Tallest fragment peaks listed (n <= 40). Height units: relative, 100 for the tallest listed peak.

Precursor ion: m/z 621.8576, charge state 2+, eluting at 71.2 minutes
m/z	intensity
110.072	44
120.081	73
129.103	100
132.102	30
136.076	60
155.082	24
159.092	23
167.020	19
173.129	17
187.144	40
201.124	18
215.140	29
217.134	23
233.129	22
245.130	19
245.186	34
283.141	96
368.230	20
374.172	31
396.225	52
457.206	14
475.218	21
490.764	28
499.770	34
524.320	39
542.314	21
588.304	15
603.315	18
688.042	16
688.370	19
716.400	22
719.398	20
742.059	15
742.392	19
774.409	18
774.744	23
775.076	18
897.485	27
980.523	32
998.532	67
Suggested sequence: PGQLKPFETLL, 99%
Precursor error: -1.1 ppm | Intensity explained: 60% | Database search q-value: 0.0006 | Protein: Glutathione S-transferase P (GSTP1, P09211) | Measured neutral mass: 1241.701 Da | Order taken from the database: P1-G2, P6-E8
Ions assigned: 120.081: immonium F, 132.102: y1, 155.082: b2, 187.144: int TL-CO, 215.140: int TL, 217.134: int PF-CO, 245.130: int PF, 245.186: y2, 283.141: b3, 368.230: a4, 374.172: int PFE, 396.225: b4, 475.218: int PFET, 490.764: b9-H2O(2+), 499.770: b9(2+), 524.320: b5, 588.304: int PFETL, 719.398: y6, 897.485: b8, 980.523: b9-H2O, 998.532: b9

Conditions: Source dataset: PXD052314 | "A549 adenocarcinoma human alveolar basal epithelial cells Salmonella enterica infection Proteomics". The study covers Escherichia coli and Homo sapiens. The sample: strain: A549; material: cells. The peptides were not produced by a protease digestion step. The measurements used Orbitrap Exploris 480 as the mass spectrometer and HCD for fragmentation.